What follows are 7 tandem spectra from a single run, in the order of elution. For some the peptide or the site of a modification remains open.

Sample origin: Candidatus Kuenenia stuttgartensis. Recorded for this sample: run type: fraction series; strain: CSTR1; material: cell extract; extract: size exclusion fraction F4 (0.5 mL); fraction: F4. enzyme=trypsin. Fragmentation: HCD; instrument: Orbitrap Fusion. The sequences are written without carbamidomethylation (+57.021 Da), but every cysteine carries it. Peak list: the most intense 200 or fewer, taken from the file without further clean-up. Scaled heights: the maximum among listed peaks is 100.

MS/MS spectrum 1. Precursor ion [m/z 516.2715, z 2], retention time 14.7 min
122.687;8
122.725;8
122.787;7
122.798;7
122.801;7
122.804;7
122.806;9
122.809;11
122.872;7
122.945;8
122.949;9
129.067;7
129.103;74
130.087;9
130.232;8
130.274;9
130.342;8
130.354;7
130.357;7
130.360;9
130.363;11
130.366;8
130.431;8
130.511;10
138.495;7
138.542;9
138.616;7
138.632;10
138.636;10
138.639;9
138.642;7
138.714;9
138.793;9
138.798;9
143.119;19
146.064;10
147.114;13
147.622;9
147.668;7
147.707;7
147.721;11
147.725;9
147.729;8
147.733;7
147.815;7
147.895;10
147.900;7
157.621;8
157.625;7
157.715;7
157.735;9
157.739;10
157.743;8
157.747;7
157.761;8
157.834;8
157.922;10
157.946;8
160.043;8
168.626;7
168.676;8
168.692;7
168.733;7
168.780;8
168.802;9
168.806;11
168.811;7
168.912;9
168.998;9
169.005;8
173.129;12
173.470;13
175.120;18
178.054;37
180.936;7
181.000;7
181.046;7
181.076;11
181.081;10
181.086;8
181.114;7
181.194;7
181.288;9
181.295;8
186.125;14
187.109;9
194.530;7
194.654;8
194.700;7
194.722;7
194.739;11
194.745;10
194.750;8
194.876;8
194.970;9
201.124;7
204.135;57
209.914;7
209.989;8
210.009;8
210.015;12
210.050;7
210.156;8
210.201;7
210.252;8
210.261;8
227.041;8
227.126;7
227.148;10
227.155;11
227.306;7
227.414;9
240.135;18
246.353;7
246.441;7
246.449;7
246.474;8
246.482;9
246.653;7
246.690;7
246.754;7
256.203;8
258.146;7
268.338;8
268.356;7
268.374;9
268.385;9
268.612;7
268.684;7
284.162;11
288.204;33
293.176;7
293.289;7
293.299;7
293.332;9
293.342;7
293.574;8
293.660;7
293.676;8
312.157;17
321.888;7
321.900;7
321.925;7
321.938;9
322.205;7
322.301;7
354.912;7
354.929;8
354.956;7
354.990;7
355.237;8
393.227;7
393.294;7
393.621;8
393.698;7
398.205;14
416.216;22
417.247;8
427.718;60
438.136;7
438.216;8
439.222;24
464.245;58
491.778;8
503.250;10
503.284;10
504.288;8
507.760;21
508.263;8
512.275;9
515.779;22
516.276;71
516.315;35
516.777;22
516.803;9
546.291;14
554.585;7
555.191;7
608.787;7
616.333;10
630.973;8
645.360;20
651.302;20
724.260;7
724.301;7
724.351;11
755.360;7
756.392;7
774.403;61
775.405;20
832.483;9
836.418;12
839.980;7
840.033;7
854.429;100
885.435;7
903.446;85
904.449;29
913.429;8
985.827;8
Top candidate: KEEVEELR
Confidence in the match: secure, 99%
Matched peaks: y1 (175.120), b2-H2O (240.135), b2 (258.146), y2 (288.204), y3 (417.247), precursor-NH3(2+) (507.760), precursor-NH3(2+) M+1 (508.263), precursor(2+) (516.276), precursor(2+) M+1 (516.777), y4 (546.291), y5 (645.360), y6-H2O (756.392), y6 (774.403), y6 M+1 (775.405), y7-H2O (885.435), y7 (903.446), y7 M+1 (904.449)

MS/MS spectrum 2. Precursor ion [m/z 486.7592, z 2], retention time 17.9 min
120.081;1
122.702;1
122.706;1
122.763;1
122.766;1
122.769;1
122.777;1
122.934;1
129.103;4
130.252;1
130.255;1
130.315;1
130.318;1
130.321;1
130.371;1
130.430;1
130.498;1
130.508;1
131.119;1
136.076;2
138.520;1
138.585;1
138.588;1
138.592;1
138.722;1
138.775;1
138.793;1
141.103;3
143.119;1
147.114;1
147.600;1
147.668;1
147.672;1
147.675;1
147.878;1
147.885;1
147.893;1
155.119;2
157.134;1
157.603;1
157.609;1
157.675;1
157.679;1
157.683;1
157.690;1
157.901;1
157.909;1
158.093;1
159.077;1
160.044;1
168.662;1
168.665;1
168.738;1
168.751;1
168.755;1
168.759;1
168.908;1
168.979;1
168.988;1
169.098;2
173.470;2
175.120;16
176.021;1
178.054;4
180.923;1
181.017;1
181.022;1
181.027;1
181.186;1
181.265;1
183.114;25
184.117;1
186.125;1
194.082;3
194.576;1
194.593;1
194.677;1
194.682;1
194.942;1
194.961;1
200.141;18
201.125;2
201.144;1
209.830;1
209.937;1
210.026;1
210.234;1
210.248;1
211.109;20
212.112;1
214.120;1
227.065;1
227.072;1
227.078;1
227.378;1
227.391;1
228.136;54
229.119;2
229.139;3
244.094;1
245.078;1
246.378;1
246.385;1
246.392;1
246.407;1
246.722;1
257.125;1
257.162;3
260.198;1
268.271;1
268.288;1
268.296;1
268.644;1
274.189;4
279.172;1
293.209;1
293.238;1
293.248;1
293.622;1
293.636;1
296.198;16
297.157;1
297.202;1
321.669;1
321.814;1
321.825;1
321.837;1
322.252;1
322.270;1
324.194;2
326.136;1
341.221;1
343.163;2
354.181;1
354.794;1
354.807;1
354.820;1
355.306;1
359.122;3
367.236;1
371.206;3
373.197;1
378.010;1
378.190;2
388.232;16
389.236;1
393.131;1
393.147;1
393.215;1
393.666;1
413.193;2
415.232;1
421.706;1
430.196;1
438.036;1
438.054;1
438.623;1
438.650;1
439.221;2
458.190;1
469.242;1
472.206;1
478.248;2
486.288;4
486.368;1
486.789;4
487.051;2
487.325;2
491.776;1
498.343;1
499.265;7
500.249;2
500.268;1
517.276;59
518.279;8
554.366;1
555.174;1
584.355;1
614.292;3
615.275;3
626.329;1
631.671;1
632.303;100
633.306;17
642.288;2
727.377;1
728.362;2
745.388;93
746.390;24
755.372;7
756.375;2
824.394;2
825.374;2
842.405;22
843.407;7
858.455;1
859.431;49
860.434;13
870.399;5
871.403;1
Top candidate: LNIDENVR
Confidence in the match: secure, 99%
Matched peaks: y1-NH3 (158.093), y1 (175.120), int(NV-CO) (186.125), a2 (200.141), int(ID-CO) (201.125), a2 M+1 (201.144), b2-NH3 (211.109), b2-NH3 M+1 (212.112), int(NV) (214.120), int(DE-H2O) (227.065), b2 (228.136), int(ID) (229.119), b2 M+1 (229.139), int(EN) (244.094), int(DE) (245.078), y2-NH3 (257.162), y2 (274.189), b3-NH3 (324.194), b3 (341.221), int(NID) (343.163), int(DEN) (359.122), y3-NH3 (371.206), y6(2+) (373.197), y3 (388.232), y3 M+1 (389.236), y7-NH3(2+) (421.706), b4-NH3 (439.221), int(DENV) (458.190), int(NIDE) (472.206), precursor-NH3(2+) (478.248), y4-H2O (499.265), y4-NH3 (500.249), y4-H2O M+1 (500.268), y4 (517.276), y4 M+1 (518.279), y5-H2O (614.292), y5-NH3 (615.275), y5 (632.303), y5 M+1 (633.306), y6-H2O (727.377), y6-NH3 (728.362), y6 (745.388), y6 M+1 (746.390), y7-NH3 (842.405), y7-NH3 M+1 (843.407), y7 (859.431), y7 M+1 (860.434)

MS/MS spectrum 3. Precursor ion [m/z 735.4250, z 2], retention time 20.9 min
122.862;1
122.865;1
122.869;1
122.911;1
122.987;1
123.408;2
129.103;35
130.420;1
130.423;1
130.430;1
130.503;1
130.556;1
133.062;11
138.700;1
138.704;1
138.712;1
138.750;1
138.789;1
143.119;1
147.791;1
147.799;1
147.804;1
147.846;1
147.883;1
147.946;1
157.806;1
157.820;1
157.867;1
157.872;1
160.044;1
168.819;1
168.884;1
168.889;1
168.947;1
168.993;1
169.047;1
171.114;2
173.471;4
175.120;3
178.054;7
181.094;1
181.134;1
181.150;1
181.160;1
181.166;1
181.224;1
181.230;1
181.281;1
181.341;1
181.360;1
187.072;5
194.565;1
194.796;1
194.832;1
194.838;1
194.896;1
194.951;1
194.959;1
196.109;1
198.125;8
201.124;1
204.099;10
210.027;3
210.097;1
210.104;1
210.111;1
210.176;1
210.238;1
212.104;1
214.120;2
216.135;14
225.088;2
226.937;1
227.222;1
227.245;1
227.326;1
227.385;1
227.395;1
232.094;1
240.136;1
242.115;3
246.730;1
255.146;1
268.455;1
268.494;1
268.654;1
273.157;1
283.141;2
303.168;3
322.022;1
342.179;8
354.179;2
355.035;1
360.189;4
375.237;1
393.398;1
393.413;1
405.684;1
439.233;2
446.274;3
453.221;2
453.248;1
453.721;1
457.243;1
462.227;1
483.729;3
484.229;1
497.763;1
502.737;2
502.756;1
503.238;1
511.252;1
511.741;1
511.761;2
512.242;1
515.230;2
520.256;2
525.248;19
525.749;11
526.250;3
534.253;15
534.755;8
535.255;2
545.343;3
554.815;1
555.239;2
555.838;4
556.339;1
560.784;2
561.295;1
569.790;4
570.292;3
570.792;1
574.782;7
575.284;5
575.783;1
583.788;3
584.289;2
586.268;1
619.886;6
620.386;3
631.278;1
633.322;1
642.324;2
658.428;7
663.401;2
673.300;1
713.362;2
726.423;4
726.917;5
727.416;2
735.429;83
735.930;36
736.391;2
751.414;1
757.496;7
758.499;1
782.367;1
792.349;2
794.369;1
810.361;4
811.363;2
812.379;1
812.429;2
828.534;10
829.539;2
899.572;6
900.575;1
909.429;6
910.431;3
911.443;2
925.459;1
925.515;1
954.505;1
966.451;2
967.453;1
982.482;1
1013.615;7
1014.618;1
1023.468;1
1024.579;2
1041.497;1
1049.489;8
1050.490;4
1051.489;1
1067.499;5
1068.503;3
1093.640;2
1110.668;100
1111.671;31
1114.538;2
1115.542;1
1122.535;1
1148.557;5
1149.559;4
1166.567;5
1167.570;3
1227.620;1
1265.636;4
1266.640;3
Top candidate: SGSKPNAAVLVATVR
Confidence in the match: secure, 99%
Matched peaks: int(AV-CO) (143.119), int(AV) (171.114), y1 (175.120), int(SK-H2O) (198.125), int(TV) (201.124), a3 (204.099), int(PN) (212.104), int(SK) (216.135), b3 (232.094), int(GSK-H2O) (255.146), int(GSK) (273.157), int(PNA) (283.141), b4-H2O (342.179), int(PNAA) (354.179), b4 (360.189), y3 (375.237), b5-H2O (439.233), y4 (446.274), int(PNAAV) (453.248), b5 (457.243), y5 (545.343), y11(2+) (555.838), y11(2+) M+1 (556.339), y12(2+) (619.886), y12(2+) M+1 (620.386), b7 (642.324), y6 (658.428), y13(2+) (663.401), b8 (713.362), precursor-H2O(2+) (726.423), precursor-NH3(2+) (726.917), precursor-NH3(2+) M+1 (727.416), precursor(2+) (735.429), precursor(2+) M+1 (735.930), y7 (757.496), y7 M+1 (758.499), b9 (812.429), y8 (828.534), y8 M+1 (829.539), y9 (899.572), y9 M+1 (900.575), b10 (925.515), y10 (1013.615), y10 M+1 (1014.618), b11 (1024.579), y11-NH3 (1093.640), y11 (1110.668), y11 M+1 (1111.671)

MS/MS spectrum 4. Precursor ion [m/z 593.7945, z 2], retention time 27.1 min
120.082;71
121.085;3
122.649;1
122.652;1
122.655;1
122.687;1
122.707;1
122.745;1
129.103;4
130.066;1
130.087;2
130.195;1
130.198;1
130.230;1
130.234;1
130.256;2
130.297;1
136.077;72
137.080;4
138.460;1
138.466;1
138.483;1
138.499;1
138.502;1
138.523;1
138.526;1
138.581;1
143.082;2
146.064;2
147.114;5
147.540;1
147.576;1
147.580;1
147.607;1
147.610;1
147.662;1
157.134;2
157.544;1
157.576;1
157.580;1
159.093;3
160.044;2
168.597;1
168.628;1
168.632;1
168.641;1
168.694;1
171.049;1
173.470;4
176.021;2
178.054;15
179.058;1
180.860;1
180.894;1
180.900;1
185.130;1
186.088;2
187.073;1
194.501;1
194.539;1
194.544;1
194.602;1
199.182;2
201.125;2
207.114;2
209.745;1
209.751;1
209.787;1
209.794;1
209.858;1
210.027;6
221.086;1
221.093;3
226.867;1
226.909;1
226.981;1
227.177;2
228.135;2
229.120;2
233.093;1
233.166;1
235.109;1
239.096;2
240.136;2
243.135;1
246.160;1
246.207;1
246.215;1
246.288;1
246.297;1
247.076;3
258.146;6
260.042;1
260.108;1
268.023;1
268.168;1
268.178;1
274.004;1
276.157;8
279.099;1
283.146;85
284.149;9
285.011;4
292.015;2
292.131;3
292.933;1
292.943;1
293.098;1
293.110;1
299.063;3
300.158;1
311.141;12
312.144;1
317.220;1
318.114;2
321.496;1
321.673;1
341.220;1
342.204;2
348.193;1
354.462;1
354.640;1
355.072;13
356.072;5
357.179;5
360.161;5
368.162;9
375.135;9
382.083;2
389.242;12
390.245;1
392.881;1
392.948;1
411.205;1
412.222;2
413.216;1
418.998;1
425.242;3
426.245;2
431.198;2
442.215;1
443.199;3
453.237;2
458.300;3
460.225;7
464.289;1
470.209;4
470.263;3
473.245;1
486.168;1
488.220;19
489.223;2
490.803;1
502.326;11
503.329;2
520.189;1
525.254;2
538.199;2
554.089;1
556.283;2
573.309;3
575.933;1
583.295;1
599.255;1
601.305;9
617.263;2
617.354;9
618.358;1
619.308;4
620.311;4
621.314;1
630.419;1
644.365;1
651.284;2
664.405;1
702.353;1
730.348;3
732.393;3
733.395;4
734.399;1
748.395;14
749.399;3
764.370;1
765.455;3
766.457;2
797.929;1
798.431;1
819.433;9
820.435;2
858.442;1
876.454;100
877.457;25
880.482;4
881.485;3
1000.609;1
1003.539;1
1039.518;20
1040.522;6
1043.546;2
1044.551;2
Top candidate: FYGAMDLIEK
Confidence in the match: secure, 99%
Matched peaks: immonium F (120.082), immonium F M+1 (121.085), y1-H2O (129.103), y1-NH3 (130.087), immonium Y (136.077), immonium Y M+1 (137.080), y1 (147.114), int(LI-CO) (199.182), int(DL-CO) (201.125), int(YG) (221.093), int(LI) (227.177), int(DL) (229.120), int(IE) (243.135), int(MD) (247.076), y2-H2O (258.146), int(GAM) (260.108), y2 (276.157), a2 (283.146), a2 M+1 (284.149), int(YGA) (292.131), b2 (311.141), b2 M+1 (312.144), int(AMD) (318.114), int(DLI) (342.204), int(MDL) (360.161), b3 (368.162), int(GAMD) (375.135), y3 (389.242), y3 M+1 (390.245), int(AMDL) (431.198), int(MDLI) (473.245), y4 (502.326), y4 M+1 (503.329), y5 (617.354), y5 M+1 (618.358), y6 (748.395), y6 M+1 (749.399), y7 (819.433), y7 M+1 (820.435), y8-H2O (858.442), y8 (876.454), y8 M+1 (877.457), y9 (1039.518), y9 M+1 (1040.522)

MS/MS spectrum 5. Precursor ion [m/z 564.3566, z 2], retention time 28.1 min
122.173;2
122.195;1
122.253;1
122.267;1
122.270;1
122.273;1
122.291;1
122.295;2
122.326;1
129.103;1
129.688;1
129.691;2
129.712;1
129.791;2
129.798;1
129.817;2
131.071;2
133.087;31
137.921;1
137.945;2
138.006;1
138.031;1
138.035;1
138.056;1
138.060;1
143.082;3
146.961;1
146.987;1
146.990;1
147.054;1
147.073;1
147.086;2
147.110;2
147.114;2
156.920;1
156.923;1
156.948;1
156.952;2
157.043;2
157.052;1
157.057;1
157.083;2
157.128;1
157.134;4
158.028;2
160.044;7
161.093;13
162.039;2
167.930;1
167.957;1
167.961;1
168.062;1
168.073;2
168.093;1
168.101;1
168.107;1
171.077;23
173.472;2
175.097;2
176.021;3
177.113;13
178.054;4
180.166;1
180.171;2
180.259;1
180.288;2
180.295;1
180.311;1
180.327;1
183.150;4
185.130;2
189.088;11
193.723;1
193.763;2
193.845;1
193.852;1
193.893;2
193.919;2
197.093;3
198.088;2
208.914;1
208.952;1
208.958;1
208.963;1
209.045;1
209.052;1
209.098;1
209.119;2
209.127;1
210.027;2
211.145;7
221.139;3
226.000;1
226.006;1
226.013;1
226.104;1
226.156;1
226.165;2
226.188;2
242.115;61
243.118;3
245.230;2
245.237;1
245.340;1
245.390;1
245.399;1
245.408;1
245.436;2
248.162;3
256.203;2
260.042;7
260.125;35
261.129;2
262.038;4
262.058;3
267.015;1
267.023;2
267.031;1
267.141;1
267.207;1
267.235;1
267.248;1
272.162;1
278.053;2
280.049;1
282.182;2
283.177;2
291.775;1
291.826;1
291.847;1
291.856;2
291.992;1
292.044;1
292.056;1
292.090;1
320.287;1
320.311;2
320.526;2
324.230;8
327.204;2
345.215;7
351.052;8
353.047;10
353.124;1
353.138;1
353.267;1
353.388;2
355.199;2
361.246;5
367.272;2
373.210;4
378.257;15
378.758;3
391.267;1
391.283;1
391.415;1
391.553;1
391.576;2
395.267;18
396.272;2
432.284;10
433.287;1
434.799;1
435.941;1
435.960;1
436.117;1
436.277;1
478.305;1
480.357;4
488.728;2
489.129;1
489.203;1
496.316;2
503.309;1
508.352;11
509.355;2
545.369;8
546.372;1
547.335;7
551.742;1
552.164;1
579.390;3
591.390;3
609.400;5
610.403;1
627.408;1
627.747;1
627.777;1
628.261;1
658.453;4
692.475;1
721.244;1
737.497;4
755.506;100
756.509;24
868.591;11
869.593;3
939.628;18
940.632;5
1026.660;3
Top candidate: TSALPLIALTK
Confidence in the match: secure, 99%
Matched peaks: y1-H2O (129.103), y1 (147.114), int(AL-CO) (157.134), a2 (161.093), b2-H2O (171.077), int(LP-CO) (183.150), int(AL) (185.130), b2 (189.088), int(LP) (211.145), b3-H2O (242.115), b3-H2O M+1 (243.118), y2 (248.162), b3 (260.125), b3 M+1 (261.129), int(SAL) (272.162), int(ALP) (282.182), int(LPL) (324.230), a4 (345.215), b4-H2O (355.199), y3 (361.246), b4 (373.210), y7(2+) (378.257), y7(2+) M+1 (378.758), int(ALPL) (395.267), int(ALPL) M+1 (396.272), y4 (432.284), y4 M+1 (433.287), y8(2+) (434.799), int(PLIAL) (508.352), int(PLIAL) M+1 (509.355), y5 (545.369), y5 M+1 (546.372), int(PLIALT) (609.400), int(PLIALT) M+1 (610.403), y6 (658.453), y7-H2O (737.497), y7 (755.506), y7 M+1 (756.509), y8 (868.591), y8 M+1 (869.593), y9 (939.628), y9 M+1 (940.632), y10 (1026.660)

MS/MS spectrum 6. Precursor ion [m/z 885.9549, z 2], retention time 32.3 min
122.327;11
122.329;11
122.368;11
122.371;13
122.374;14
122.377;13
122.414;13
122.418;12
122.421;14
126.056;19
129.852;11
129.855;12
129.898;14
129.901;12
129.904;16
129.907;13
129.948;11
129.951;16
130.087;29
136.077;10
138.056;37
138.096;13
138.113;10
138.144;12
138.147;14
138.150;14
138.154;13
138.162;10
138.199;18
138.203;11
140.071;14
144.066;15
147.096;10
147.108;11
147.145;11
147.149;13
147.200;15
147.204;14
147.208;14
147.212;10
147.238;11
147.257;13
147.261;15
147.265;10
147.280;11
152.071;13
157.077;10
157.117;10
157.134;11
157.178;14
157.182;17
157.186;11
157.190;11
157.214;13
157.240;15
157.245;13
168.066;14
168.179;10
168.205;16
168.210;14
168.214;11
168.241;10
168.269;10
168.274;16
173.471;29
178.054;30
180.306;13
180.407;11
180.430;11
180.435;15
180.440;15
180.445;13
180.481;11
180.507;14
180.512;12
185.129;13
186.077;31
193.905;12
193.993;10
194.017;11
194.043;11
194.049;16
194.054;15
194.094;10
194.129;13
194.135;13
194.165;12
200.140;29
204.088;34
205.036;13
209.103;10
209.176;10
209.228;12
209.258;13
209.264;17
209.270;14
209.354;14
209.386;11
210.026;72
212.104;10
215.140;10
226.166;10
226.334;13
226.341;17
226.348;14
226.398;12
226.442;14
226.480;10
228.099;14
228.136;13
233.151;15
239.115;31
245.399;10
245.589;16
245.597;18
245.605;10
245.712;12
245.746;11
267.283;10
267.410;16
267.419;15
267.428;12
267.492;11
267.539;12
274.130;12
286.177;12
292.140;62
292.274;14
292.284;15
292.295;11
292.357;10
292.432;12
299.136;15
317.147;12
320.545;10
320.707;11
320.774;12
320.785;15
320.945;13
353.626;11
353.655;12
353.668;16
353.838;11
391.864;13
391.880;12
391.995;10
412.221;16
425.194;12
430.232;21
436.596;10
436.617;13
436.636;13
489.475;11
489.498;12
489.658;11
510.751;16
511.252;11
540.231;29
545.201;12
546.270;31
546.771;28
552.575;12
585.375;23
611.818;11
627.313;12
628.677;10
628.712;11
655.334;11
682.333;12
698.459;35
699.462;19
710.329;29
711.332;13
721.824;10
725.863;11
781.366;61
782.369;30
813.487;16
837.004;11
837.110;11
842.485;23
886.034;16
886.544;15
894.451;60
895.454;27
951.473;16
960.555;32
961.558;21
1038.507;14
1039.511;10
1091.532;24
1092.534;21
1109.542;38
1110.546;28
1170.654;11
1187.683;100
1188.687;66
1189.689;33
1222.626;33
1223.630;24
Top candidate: THWDGLAIGSAISGTALT
Confidence in the match: secure, 99%
Matched peaks: y2-H2O (215.140), y2 (233.151), b2 (239.115), y3-H2O (286.177), b3 (425.194), b10-H2O(2+) (510.751), b10-H2O(2+) M+1 (511.252), b11-H2O(2+) (546.270), b11-H2O(2+) M+1 (546.771), b12(2+) (611.818), b13(2+) (655.334), a6 (682.333), b6 (710.329), b6 M+1 (711.332), b7 (781.366), b7 M+1 (782.369), b8 (894.451), b8 M+1 (895.454), b9 (951.473), b10 (1038.507), b10 M+1 (1039.511), b11-H2O (1091.532), b11-H2O M+1 (1092.534), b11 (1109.542), b11 M+1 (1110.546), b12 (1222.626), b12 M+1 (1223.630)

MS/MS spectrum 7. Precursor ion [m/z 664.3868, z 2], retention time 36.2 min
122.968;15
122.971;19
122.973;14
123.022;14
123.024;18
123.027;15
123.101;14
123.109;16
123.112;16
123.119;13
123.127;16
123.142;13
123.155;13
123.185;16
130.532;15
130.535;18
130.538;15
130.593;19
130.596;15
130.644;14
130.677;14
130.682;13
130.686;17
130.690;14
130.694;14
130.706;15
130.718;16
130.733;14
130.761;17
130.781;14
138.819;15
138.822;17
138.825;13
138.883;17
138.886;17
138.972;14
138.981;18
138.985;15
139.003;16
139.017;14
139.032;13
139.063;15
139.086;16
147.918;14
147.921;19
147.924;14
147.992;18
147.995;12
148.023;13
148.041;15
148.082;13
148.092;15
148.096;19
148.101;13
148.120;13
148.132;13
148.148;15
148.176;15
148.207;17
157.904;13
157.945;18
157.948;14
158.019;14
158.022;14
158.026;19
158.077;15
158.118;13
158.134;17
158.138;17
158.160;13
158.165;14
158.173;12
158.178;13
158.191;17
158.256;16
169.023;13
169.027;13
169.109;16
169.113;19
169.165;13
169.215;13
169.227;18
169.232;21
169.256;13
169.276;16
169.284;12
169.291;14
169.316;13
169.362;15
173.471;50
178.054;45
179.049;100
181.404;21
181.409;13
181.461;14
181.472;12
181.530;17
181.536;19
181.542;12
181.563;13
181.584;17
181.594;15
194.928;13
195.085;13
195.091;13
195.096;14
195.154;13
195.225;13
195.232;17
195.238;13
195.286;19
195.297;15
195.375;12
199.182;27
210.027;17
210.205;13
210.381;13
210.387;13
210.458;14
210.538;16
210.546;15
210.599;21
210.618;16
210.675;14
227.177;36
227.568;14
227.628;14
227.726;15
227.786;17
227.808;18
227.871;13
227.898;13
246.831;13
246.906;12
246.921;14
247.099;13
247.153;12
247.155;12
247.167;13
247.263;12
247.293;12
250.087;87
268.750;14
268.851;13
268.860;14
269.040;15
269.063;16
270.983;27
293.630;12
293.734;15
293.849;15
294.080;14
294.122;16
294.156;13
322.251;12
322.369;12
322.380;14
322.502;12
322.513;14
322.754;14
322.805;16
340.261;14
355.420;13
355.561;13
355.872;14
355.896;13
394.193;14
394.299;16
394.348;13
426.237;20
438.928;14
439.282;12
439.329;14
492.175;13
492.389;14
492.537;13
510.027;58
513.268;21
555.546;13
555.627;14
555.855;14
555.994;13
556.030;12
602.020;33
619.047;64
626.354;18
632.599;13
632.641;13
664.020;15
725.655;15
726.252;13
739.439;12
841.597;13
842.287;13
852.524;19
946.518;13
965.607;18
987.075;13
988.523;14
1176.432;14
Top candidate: ILLISPTNLIAC
Confidence in the match: favoured, 75%
Matched peaks: y1 (179.049), a2 (199.182), b2 (227.177), y2 (250.087), b3-H2O (322.251), b3 (340.261), b8 (852.524), b9 (965.607), y9 (988.523)